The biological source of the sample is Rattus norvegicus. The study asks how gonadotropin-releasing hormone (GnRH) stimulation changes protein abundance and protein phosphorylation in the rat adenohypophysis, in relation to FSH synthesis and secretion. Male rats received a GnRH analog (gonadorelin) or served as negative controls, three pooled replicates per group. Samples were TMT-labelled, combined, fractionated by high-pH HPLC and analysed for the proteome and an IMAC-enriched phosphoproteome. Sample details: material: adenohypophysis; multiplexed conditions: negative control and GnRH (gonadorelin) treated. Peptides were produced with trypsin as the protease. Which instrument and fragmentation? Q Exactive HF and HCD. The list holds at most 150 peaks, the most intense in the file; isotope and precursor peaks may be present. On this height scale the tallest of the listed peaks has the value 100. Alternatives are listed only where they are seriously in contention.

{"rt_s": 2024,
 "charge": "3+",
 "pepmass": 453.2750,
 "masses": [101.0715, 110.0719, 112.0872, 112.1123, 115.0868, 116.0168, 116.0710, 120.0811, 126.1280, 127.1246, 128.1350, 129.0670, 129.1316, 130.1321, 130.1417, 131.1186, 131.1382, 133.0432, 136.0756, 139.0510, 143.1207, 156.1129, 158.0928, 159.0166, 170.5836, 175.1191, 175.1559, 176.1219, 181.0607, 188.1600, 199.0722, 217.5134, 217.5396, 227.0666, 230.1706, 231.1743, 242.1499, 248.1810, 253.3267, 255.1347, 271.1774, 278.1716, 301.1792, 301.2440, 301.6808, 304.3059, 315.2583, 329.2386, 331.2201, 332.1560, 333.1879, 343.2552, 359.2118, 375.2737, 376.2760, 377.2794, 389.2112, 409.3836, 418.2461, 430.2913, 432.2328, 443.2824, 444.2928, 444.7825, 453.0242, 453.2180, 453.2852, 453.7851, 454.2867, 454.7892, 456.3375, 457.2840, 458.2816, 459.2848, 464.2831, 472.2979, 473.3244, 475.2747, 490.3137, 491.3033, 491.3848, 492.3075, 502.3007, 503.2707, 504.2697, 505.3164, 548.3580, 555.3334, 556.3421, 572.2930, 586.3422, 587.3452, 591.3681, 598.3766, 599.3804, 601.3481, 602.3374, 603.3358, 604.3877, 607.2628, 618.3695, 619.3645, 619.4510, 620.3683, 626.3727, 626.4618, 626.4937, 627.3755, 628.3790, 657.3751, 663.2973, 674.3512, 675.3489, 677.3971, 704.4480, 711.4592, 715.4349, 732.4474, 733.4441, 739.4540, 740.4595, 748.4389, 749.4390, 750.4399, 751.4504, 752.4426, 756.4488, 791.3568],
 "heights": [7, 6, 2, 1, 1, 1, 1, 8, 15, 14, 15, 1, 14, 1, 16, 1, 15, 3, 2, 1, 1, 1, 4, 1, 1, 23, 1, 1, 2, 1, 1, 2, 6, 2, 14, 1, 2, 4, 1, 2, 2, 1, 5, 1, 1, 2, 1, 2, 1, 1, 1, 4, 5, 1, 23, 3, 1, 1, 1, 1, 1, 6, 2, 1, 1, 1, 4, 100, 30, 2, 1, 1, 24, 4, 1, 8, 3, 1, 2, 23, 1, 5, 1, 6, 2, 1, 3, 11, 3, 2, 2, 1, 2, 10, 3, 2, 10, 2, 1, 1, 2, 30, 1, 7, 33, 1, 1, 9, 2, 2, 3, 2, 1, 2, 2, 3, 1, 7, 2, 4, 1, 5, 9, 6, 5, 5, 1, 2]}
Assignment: [TMT6plex]-LDPALQDK[TMT6plex]
Reliability: 0.99
Close rivals: none
Chemical formula: C55[13C]8H106N12[15N]2O18
Precursor mass error: +1.0 ppm
Share of listed intensity explained: 51%
Backbone bonds with an ion: 7 of 7
Taxon: Rattus norvegicus
Measured neutral mass: 1356.803 Da
Stretches of unproven order: none
Interpreted peaks: 376.2760 (y1), 491.3033 (y2), 619.3645 (y3), 732.4474 (y4), 343.2552 (b1), 458.2816 (b2), 555.3334 (b3), 626.3727 (b4), 739.4540 (b5), 601.3481 (y3-H2O), 602.3374 (y3-NH3), 301.1792 (y3-H2O^2), 315.2583 (a1), 430.2913 (a2), 598.3766 (a4), 711.4592 (a5), 242.1499 (LQ internal), 101.0715 (Imm-Q), 230.1706 (whole tag), 126.1280 (tag reporter), 127.1246 (tag reporter), 128.1350 (tag reporter), 129.1316 (tag reporter), 130.1321 (tag reporter), 130.1417 (tag reporter), 131.1382 (tag reporter), 231.1743 (whole tag M+1), 301.6808 (y3-H2O^2 M+1), 377.2794 (y1 M+1), 459.2848 (b2 M+1), 492.3075 (y2 M+1), 556.3421 (b3 M+1), 599.3804 (a4 M+1), 603.3358 (y3-NH3 M+1), 620.3683 (y3 M+1), 627.3755 (b4 M+1), 628.3790 (b4 M+2), 733.4441 (y4 M+1), 740.4595 (b5 M+1)